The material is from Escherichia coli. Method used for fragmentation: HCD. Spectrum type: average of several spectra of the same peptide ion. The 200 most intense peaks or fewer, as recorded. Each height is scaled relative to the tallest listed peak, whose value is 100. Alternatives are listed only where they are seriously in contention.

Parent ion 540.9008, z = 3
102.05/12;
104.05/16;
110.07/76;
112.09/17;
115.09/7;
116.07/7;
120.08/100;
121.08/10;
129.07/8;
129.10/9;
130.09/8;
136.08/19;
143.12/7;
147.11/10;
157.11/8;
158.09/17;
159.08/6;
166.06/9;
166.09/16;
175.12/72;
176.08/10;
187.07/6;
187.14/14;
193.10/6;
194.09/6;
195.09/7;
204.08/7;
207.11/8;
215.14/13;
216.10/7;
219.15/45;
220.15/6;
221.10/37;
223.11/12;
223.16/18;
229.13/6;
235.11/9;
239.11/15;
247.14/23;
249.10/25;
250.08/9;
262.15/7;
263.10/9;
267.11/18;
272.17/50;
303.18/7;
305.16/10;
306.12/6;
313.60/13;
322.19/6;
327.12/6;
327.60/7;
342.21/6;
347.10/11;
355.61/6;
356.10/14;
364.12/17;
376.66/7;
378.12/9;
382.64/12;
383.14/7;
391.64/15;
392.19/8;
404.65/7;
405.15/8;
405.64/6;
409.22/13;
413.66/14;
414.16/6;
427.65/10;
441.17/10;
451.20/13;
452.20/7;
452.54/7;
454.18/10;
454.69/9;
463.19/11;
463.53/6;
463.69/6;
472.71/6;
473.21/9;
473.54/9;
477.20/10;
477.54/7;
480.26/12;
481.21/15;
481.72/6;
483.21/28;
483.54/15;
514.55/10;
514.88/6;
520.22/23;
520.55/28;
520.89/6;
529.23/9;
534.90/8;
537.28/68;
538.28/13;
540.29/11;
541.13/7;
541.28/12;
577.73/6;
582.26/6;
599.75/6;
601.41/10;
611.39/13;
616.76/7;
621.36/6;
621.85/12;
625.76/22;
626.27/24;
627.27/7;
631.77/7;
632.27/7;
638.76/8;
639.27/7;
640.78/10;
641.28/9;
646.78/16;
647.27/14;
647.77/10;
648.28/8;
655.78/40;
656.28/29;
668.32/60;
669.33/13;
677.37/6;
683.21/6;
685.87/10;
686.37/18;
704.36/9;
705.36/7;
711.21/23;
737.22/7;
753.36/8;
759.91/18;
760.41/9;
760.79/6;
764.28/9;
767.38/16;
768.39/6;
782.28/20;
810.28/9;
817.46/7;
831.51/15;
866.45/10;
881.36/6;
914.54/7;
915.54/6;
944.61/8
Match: EHGYETVVMGASFR + a potassium ion in place of a proton (+37.956 Da) (site open), 99%
From protein: Transaldolase B (talB, P0A870)
Peaks accounted for: 175.12 = y(1), 322.19 = y(2), 409.22 = y(3), 480.26 = y(4), 537.28 = y(5), 668.32 = y(6), 767.38 = y(7), 866.45 = y(8), 452.20 = y(12)+++, 267.11 = b(2), 327.60 = b(5)++, 378.12 = b(6)++, 427.65 = b(7)++, 477.20 = b(8)++, 157.11 = y(1)-H2O, 158.09 = y(1)-NH3, 305.16 = y(2)-NH3, 392.19 = y(3)-NH3, 640.78 = y(11)-NH3++, 249.10 = b(2)-H2O, 306.12 = b(3)-H2O, 737.22 = b(6)-H2O, 102.05 = a(1), 239.11 = a(2), 534.90 = precursor-H2O+++, 216.10 = int GAS, 104.05 = immonium M, 110.07 = immonium H, 112.09 = immonium R-NH3, 120.08 = immonium F, 136.08 = immonium Y, 121.08 = immonium F isotope, 452.54 = y(12)+++ isotope, 538.28 = y(5) isotope, 641.28 = y(11)-NH3++ isotope, 669.33 = y(6) isotope, 768.39 = y(7) isotope